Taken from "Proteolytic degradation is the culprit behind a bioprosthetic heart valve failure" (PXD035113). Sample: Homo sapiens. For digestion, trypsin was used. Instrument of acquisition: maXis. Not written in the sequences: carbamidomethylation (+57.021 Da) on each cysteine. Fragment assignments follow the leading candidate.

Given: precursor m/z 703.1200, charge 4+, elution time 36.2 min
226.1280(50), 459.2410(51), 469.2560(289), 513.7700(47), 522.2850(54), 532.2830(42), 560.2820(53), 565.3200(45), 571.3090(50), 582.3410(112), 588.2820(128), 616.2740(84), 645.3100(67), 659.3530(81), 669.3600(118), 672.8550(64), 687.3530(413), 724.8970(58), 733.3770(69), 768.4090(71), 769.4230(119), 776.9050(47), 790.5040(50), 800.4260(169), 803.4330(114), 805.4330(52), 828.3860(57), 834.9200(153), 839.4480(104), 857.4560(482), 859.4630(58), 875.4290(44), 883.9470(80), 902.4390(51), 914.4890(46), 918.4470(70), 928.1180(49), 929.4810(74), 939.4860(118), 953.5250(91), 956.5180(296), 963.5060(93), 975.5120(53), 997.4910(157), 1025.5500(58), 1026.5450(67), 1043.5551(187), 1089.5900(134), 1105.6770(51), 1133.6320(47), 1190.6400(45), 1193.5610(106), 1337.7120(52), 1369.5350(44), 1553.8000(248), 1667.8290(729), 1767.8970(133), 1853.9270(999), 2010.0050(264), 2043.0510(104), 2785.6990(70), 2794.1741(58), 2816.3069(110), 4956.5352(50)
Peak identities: {"y4": 469.2560, "y5 +I": 582.3410, "y6 +W": 768.4090, "y7 +A": 839.4480, "y9 +HL": 1089.5900, "y10 +T": 1190.6400, "y11 +F": 1337.7120, "y11(2+)": 669.3600, "y12(2+) +Q": 733.3770, "y13(2+) +S": 776.9050, "y14 +D": 1667.8290, "y15(2+) +V": 883.9470, "y16 +S": 1853.9270, "y18 +GV": 2010.0050, "b4": 459.2410, "b5 +E": 588.2820, "b6 +V": 687.3530, "b7 +L": 800.4260, "b8 +G": 857.4560, "b9 +V": 956.5180, "b10 +S": 1043.5551, "b10(2+)": 522.2850, "b13(2+) +VDS": 672.8550, "y4-18(2+)": 226.1280, "y5-17": 565.3200, "y15-17(2+)": 875.4290, "y16-18(2+)": 918.4470, "b9-17": 939.4860, "b10-18": 1025.5500, "b10-17": 1026.5450, "b10-17(2+)": 513.7700, "a5": 560.2820, "a6": 659.3530}
Candidates, best first: {"KLGCEVLGVSVDSQFTHLAWINT(-h2o)PR": 0.85}
Modified residues: dehydration on T23
Precursor error: +4.5 ppm
Source protein: Peroxiredoxin-2 (PRDX2, P32119)
Residues: 67-91
Protein's organism: Homo sapiens
Order taken from the database: K1-C4, H17-L18, N22-R25